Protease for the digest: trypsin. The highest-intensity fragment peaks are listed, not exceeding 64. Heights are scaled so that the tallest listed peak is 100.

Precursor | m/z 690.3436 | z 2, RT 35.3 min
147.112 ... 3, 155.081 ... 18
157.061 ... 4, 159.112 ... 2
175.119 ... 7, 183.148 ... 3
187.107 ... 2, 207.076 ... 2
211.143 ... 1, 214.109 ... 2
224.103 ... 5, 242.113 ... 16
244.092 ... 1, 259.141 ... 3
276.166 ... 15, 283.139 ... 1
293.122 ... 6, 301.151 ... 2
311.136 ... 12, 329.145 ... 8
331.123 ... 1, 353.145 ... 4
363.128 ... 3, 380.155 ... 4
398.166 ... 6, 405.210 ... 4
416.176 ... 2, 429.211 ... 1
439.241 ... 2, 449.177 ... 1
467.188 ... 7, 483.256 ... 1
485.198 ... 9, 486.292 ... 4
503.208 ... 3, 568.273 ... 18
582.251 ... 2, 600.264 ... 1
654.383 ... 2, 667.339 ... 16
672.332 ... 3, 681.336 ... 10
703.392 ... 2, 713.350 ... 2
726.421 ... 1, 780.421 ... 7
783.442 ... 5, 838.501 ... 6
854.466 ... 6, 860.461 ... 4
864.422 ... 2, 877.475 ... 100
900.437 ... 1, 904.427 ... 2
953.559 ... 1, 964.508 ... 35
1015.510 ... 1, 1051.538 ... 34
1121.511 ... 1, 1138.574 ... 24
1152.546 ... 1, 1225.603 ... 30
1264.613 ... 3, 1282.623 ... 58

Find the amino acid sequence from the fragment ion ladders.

A precursor at m/z 690.3436 with charge 2+ means a neutral mass of 1378.673 Da.

y fragments, read from the C-terminus, starting with one water and one proton (19.018):
y1 175.119: +156.101 = R
y2 276.166: +101.047 = T
y3 405.210: +129.044 = E
y4 568.273: +163.063 = Y
y5 667.339: +99.066 = V
y6 780.421: +113.082 = L/I
y7 877.475: +97.054 = P
y8 964.508: +87.033 = S
y9 1051.538: +87.030 = S
y10 1138.574: +87.036 = S
y11 1225.603: +87.029 = S
y12 1282.623: +57.020 = G
What is left from the last y ion to MH+: 97.06 = P

We read the b series from the N-terminus, starting from a proton (1.007):
b2 155.081: +154.074 = a gap that may be G + P (this step gives no order)
b3 242.113: +87.032 = S
b4 329.145: +87.032 = S
b5 416.176: +87.031 = S
b6 503.208: +87.032 = S
b7 600.264: +97.056 = P
b8 713.350: +113.086 = L/I

PGSSSSPIVYETR matches; calculated mass 1378.673 Da. The steps do not tell L from I, so the letters chosen there are not shown by the ladders.

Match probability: 99%
Peak assignments:
b2 155.081
y1 175.119
PI-CO internal 183.148
PI internal 211.143
b3-H2O 224.103
b3 242.113
y2-NH3 259.141
y2 276.166
a4 301.151
b4-H2O 311.136
b4 329.145
b5-H2O 398.166
y3 405.210
b5 416.176
y7++ 439.241
b6-H2O 485.198
b6 503.208
y4 568.273
b7-H2O 582.251
b7 600.264
y5 667.339
p-H2O++ 681.336
b8 713.350
y6 780.421
y7 877.475
y8 964.508
y9 1051.538
y10 1138.574
y11 1225.603
y12-H2O 1264.613
y12 1282.623